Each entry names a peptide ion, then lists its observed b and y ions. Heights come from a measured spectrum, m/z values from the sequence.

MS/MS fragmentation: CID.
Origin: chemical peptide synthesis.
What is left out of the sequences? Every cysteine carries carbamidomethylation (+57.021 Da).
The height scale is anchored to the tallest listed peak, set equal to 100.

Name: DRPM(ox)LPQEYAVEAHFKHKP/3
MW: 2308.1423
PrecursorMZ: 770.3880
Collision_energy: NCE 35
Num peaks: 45
244.166 4 y2
255.163 1 y4 2+
272.135 4 b2
369.188 1 b3
381.224 10 y3
397.227 2 y6 2+
427.713 4 b7 2+
432.746 8 y7 2+
492.234 8 b8 2+
497.267 7 y8 2+
509.319 7 y4
516.224 10 b4
573.766 12 b9 2+
582.320 7 y10 2+
609.285 19 b10 2+
629.308 16 b5
656.388 24 y5
658.819 10 b11 2+
663.851 27 y11 2+
726.360 74 b6
728.373 15 y12 2+
758.859 14 b13 2+
792.402 2 y13 2+
793.447 7 y6
827.388 13 b14 2+
840.928 8 y14 2+
854.419 4 b7
864.484 14 y7
897.470 2 y15 2+
900.922 30 b15 2+
964.970 100 b16 2+
970.988 1 y16 2+
983.461 20 b8
993.526 28 y8
1019.514 5 y17 2+
1033.499 7 b17 2+
1092.595 15 y9
1097.565 45 y18 2+
1146.525 5 b9
1163.632 7 y10
1217.562 10 b10
1316.630 5 b11
1445.673 5 b12
1455.738 1 y12
1516.710 5 b13

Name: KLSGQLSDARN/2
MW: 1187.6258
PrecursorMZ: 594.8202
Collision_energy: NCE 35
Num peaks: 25
242.186 4 b2
289.162 2 y2
314.195 1 b6 2+
329.218 3 b3
338.175 1 y6 2+
360.199 78 y3
386.240 5 b4
402.204 2 y7 2+
415.224 1 b8 2+
474.231 5 y9 2+
475.226 5 y4
514.298 15 b5
528.793 39 b10 2+
530.773 13 y10 2+
562.258 40 y5
627.382 6 b6
675.342 13 y6
714.414 4 b7
803.401 4 y7
829.441 100 b8
860.422 10 y8
900.479 2 b9
947.454 28 y9
1056.580 4 b10
1060.538 20 y10

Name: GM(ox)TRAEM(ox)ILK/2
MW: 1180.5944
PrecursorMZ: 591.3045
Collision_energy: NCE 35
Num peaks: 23
205.064 1 b2
260.197 21 y2
267.129 2 b5 2+
306.112 2 b3
325.183 1 y5 2+
373.281 12 y3
405.168 15 b7 2+
438.752 15 y7 2+
461.710 50 b8 2+
462.213 50 b4
489.276 23 y8 2+
518.252 22 b9 2+
520.316 33 y4
533.250 19 b5
562.794 22 y9 2+
649.359 5 y5
662.293 32 b6
720.396 9 y6
809.328 20 b7
876.497 1 y7
922.412 62 b8
977.545 2 y8
1035.496 100 b9

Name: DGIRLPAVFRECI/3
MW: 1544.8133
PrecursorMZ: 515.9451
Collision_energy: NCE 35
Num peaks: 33
173.056 1 b2
221.624 1 b4 2+
278.166 1 b5 2+
286.140 2 b3
289.142 1 y4 2+
292.133 6 y2
326.692 4 b6 2+
362.211 12 b7 2+
362.676 33 y5 2+
411.745 39 b8 2+
412.210 59 y6 2+
421.175 4 y3
442.241 10 b4
485.279 16 b9 2+
496.255 12 y8 2+
552.797 2 y9 2+
555.325 14 b5
563.330 18 b10 2+
577.276 17 y4
627.851 14 b11 2+
630.848 12 y10 2+
652.378 4 b6
687.390 13 y11 2+
707.867 100 b12 2+
715.900 1 y12 2+
723.415 30 b7
724.345 79 y5
822.483 16 b8
823.413 18 y6
894.450 2 y7
969.552 1 b9
991.503 1 y8
1104.587 1 y9

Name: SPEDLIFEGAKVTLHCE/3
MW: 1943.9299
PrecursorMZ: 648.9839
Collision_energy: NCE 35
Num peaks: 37
185.092 2 b2
223.079 1 y3 2+
308.091 11 y2
314.135 6 b3
330.145 2 y5 2+
379.679 1 y6 2+
429.162 8 b4
443.726 6 y7 2+
445.150 11 y3
479.245 4 y8 2+
507.755 28 y9 2+
542.246 36 b5
558.234 12 y4
572.277 17 y10 2+
594.301 14 b11 2+
655.330 6 b6
659.282 11 y5
694.359 7 b13 2+
702.353 65 y12 2+
758.350 39 y6
758.895 39 y13 2+
802.398 18 b7
816.409 83 y14 2+
819.430 13 b15 2+
880.930 100 y15 2+
886.445 7 y7
929.456 8 y16 2+
931.441 3 b8
957.482 2 y8
988.462 2 b9
1014.504 5 y9
1059.499 2 b10
1143.546 1 y10
1187.594 1 b11
1286.663 1 b12
1290.615 2 y11
1500.794 1 b14

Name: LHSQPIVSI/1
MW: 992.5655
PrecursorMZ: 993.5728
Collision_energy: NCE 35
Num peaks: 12
318.202 2 y3
338.182 2 b3
431.286 1 y4
466.241 27 b4
528.339 36 y5
563.294 2 b5
656.398 9 y6
676.378 28 b6
743.430 7 y7
775.446 100 b7
862.478 49 b8
880.489 13 y8

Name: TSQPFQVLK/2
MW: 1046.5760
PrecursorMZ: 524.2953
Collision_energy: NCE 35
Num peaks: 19
147.113 1 y1
189.087 4 b2
244.166 1 y4 2+
260.197 7 y2
317.146 5 b3
359.265 8 y3
366.226 1 y6 2+
414.198 1 b4
430.255 28 y7 2+
473.771 4 y8 2+
487.324 6 y4
561.267 1 b5
634.392 3 y5
689.325 3 b6
731.445 100 y6
788.394 4 b7
859.504 9 y7
901.478 4 b8
946.536 1 y8

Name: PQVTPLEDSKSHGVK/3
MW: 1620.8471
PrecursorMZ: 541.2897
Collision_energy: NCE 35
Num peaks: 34
226.119 30 b2
246.181 1 y2
264.150 1 y5 2+
303.203 4 y3
325.187 12 b3
328.198 2 y6 2+
371.714 42 y7 2+
426.235 11 b4
429.227 16 y8 2+
440.262 4 y4
493.749 3 y9 2+
523.287 10 b5
527.294 16 y5
550.291 1 y10 2+
598.817 64 y11 2+
636.372 6 b6
649.341 62 y12 2+
655.389 7 y6
660.333 5 b12 2+
688.844 4 b13 2+
698.875 100 y13 2+
738.378 34 b14 2+
742.421 4 y7
762.904 18 y14 2+
765.414 5 b7
857.448 8 y8
880.441 15 b8
967.473 2 b9
986.490 4 y9
1099.574 1 y10
1182.600 1 b11
1196.627 2 y11
1297.675 1 y12
1396.743 1 y13

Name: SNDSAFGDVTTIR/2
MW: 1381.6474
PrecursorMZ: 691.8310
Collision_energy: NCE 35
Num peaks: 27
202.082 2 b2
288.203 6 y2
317.109 8 b3
381.211 1 y7 2+
389.251 19 y3
404.141 6 b4
454.745 1 y8 2+
475.178 18 b5
490.264 37 y9 2+
490.298 37 y4
533.780 1 y10 2+
589.367 16 y5
591.293 2 y11 2+
622.247 23 b6
648.315 1 y12 2+
679.268 3 b7
704.394 15 y6
761.415 94 y7
794.295 8 b8
893.364 18 b9
908.484 100 y8
979.521 26 y9
994.411 9 b10
1066.553 18 y10
1095.459 4 b11
1181.580 12 y11
1208.543 8 b12

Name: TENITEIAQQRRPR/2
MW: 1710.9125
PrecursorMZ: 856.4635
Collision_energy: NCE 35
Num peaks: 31
272.172 23 y2
345.140 10 b3
428.273 13 y3
456.268 4 y7 2+
458.225 9 b4
512.810 46 y8 2+
559.272 2 b5
577.331 9 y9 2+
584.374 10 y4
627.855 6 y10 2+
642.831 2 b11 2+
684.397 14 y11 2+
688.315 11 b6
712.432 22 y5
720.881 40 b12 2+
741.418 100 y12 2+
769.408 35 b13 2+
801.399 12 b7
805.940 32 y13 2+
840.491 42 y6
872.436 6 b8
911.528 2 y7
1000.495 4 b9
1024.612 2 y8
1128.553 3 b10
1153.655 1 y9
1254.703 3 y10
1284.654 36 b11
1440.755 33 b12
1481.830 1 y12
1537.808 10 b13

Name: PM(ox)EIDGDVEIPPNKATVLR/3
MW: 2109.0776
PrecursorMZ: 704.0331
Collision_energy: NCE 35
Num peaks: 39
245.095 7 b2
280.182 1 y5 2+
288.203 1 y2
344.229 2 y6 2+
374.138 8 b3
387.271 3 y3
401.251 4 y7 2+
449.777 11 y8 2+
487.222 10 b4
488.319 7 y4
498.303 100 y9 2+
554.846 39 y10 2+
559.356 8 y5
602.249 15 b5
619.367 7 y11 2+
659.271 9 b6
668.901 30 y12 2+
687.451 15 y6
754.925 40 y14 2+
774.297 18 b7
776.372 7 b14 2+
801.494 6 y7
812.439 44 y15 2+
862.414 5 b16 2+
873.366 9 b8
898.547 19 y8
911.948 2 b17 2+
933.502 88 y17 2+
968.490 4 b18 2+
995.600 70 y9
1002.408 29 b9
1007.020 16 y18 2+
1108.684 5 y10
1115.493 16 b10
1237.726 1 y11
1309.598 1 b12
1336.795 1 y12
1423.641 1 b13
1551.736 1 b14